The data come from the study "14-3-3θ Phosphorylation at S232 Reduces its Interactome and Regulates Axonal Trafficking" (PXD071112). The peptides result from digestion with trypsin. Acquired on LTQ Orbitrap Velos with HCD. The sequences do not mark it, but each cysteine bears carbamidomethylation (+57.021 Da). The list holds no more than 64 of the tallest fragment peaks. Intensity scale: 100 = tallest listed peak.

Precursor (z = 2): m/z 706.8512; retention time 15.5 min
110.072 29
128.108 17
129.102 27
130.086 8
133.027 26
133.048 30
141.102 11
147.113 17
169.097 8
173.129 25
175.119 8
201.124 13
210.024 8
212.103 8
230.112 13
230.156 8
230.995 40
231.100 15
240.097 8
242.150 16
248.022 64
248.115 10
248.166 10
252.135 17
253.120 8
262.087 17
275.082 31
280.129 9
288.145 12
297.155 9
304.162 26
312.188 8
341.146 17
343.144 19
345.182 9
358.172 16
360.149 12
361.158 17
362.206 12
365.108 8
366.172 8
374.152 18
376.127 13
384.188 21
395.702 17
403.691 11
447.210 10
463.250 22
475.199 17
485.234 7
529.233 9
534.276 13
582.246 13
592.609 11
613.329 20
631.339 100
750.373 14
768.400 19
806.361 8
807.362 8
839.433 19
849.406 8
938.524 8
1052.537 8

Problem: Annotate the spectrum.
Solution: 110.072 (H immonium), 129.102 (y(1)-H2O), 130.086 (y(1)-NH3), 147.113 (y(1)), 173.129 (a(2)), 201.124 (b(2)), 343.144 (b(3)-H2O), 345.182 (y(3)-NH3), 361.158 (b(3)), 362.206 (y(3)), 374.152 (internal CNV), 376.127 (internal TCN), 384.188 (internal PATN), 463.250 (y(4)), 475.199 (b(4)), 485.234 (internal PATNT), 613.329 (y(6)-H2O), 631.339 (y(6)), 768.400 (y(7)), 839.433 (y(8)), 1052.537 (y(10))

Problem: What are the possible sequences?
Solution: VTCNVAHPATNTK (prob. 0.99)

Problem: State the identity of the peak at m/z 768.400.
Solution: m/z 768.400 is assigned as y(7), that is, the last 7 residues (HPATNTK), charge 1+.

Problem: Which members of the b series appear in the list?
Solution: b2, b3 and b4.

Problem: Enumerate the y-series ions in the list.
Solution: y1, y3, y4, y6, y7, y8 and y10.

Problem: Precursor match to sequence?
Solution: Computed m/z 706.8512, giving 0.0 ppm error.